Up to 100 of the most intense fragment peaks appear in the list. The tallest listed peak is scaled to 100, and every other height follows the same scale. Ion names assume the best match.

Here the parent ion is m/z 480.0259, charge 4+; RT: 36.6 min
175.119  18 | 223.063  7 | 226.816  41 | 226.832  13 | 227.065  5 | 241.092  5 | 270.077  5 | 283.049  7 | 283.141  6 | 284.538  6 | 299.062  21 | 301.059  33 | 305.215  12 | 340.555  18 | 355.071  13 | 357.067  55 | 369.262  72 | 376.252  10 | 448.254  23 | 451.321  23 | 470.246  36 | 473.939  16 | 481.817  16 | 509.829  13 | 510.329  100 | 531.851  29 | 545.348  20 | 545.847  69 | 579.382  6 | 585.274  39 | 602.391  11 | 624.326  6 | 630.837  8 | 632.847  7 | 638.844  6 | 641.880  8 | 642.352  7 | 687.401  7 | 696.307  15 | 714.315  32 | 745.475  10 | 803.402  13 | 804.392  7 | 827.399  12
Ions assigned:
| m/z | ion |
|---|---|
| 175.119 | y1 |
| 470.246 | y4 |
| 585.274 | y5 |
| 714.315 | y6 |
| 827.399 | y7 |
| 369.262 | b1++ |
| 481.817 | b3++ |
| 510.329 | b4++ |
| 545.847 | b5++ |
| 602.391 | b6++ |
| 696.307 | y6-H2O |
| 283.141 | int(PQG) |
| 305.215 | tag ion |
Potential peptides:
1. (+304.21)-K(+304.21)PQGALEDGTHR - very strong, 99%
Chemical formula: C70[13C]14H139N21[15N]4O25
Theoretical neutral mass: 1916.0725 Da
Explained intensity: 49%
Backbone bonds with an ion: 8 of 11
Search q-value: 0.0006
Order taken from the database: P2-Q3, G9-H11

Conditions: Digestion of the proteins employed trypsin. MS used: Orbitrap Fusion Lumos.